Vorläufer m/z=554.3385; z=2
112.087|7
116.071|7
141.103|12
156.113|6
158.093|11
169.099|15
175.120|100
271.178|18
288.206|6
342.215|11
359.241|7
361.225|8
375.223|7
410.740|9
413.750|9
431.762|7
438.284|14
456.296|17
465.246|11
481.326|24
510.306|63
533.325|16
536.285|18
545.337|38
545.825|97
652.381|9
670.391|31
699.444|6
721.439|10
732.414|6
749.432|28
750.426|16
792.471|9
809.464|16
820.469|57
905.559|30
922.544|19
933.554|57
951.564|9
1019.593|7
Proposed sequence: APLRDPVALR, 99%
Modified residues: none | Calculated monoisotopic mass: 1106.6560 Da | Bonds covered: 6 of 9 | Organism: Nitratidesulfovibrio vulgaris
Fragment assignments: {"112.087": "imm(R-NH3)", "141.103": "a2", "158.093": "y1-NH3", "169.099": "b2", "175.120": "y1", "271.178": "y2-NH3", "288.206": "y2", "342.215": "y3-NH3", "359.241": "y3", "375.223": "b7 2+", "410.740": "b8 2+", "413.750": "y7 2+", "438.284": "b4", "510.306": "y9-NH3 2+", "536.285": "b5-NH3", "545.337": "precursor-H2O 2+", "545.825": "precursor-NH3 2+", "652.381": "y6-H2O", "670.391": "y6", "721.439": "a7", "732.414": "b7-NH3", "749.432": "b7", "792.471": "a8", "809.464": "y7-NH3", "820.469": "b8", "905.559": "a9", "922.544": "y8-NH3", "933.554": "b9", "1019.593": "y9-NH3"}

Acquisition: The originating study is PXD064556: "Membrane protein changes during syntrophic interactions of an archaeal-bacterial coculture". Species in the dataset: Nitratidesulfovibrio vulgaris str. Hildenborough and Methanococcus maripaludis S2. Conditions of this sample: material: whole cells; medium: CCMA medium, anaerobic, 37 °C; time: stationary phase. Protease: trypsin. Instrument and fragmentation method: Orbitrap Exploris 480, HCD.